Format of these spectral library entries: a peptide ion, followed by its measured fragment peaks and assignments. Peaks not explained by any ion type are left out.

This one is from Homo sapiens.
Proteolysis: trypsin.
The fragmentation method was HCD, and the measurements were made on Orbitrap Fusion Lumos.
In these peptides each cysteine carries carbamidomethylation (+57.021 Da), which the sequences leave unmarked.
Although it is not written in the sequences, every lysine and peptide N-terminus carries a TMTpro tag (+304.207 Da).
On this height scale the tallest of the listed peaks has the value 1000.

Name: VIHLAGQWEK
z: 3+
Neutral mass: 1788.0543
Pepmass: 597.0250
Peak m/z | Int. | Annotation
:--- | :--- | :---
110.07 | 967 | imm H
159.09 | 124 | imm W
223.15 | 50 | int. IH-CO
251.15 | 63 | int. IH
305.21 | 180 | whole tag
327.72 | 930 | b3++
376.29 | 127 | a1
384.26 | 142 | b4++
404.28 | 414 | b1
419.78 | 155 | b5++
448.29 | 136 | b6++
451.32 | 682 | y1
512.32 | 52 | b7++
517.37 | 1000 | b2
562.35 | 58 | y2-H2O
580.36 | 365 | y2
626.43 | 46 | a3
654.43 | 273 | b3
766.44 | 273 | y3
951.52 | 99 | y5
1022.55 | 61 | y6
Reliability: 0.99

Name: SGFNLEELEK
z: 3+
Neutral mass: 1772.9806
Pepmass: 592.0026
Peak m/z | Int. | Annotation
:--- | :--- | :---
120.08 | 127 | imm F
215.14 | 85 | int. LE-CO
231.10 | 22 | int. EE-CO
241.08 | 60 | int. EE-H2O
243.13 | 69 | int. LE
259.09 | 58 | int. EE
262.12 | 15 | int. FN
281.68 | 43 | y2-H2O++
305.21 | 46 | whole tag
357.18 | 12 | int. NLE
372.18 | 17 | int. LEE
392.25 | 50 | b1
449.27 | 232 | b2
451.32 | 465 | y1
562.35 | 92 | y2-H2O
568.34 | 56 | a3
580.36 | 504 | y2
596.34 | 260 | b3
682.38 | 59 | a4
693.45 | 182 | y3
710.38 | 1000 | b4
795.47 | 57 | a5
804.48 | 46 | y4-H2O
822.49 | 134 | y4
823.46 | 213 | b5
924.51 | 20 | a6
933.52 | 18 | y5-H2O
935.48 | 17 | b6-NH3
951.53 | 47 | y5
952.51 | 143 | b6
1053.55 | 23 | a7
1064.52 | 14 | b7-NH3
1081.55 | 152 | b7
Reliability: 0.99